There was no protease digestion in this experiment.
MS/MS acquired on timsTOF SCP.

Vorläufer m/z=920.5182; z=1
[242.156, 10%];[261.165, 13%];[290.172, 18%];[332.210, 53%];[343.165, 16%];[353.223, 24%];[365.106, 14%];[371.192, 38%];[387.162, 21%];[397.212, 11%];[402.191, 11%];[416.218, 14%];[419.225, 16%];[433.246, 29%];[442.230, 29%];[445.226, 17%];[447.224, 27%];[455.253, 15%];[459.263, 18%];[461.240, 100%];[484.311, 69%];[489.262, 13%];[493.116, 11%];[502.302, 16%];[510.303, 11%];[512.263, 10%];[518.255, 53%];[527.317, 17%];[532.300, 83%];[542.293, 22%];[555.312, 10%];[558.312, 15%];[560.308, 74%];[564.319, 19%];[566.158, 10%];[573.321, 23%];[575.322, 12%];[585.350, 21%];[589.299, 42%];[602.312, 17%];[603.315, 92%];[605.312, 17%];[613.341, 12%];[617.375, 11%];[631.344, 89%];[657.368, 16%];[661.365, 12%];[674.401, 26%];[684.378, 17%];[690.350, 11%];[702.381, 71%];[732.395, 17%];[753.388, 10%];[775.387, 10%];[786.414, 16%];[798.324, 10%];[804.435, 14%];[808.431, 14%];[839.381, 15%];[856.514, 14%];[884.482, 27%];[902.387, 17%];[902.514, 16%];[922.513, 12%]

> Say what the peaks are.
261.165 (b2+) | 290.172 (y3+) | 371.192 (internal AEVA) | 433.246 (a4+) | 461.240 (b4+) | 542.293 (b5-H2O+) | 560.308 (b5+) | 613.341 (b6-H2O+) | 631.344 (b6+) | 684.378 (b7-H2O+) | 702.381 (b7+)

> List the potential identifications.
FLAEVAASL
ID confidence: 99%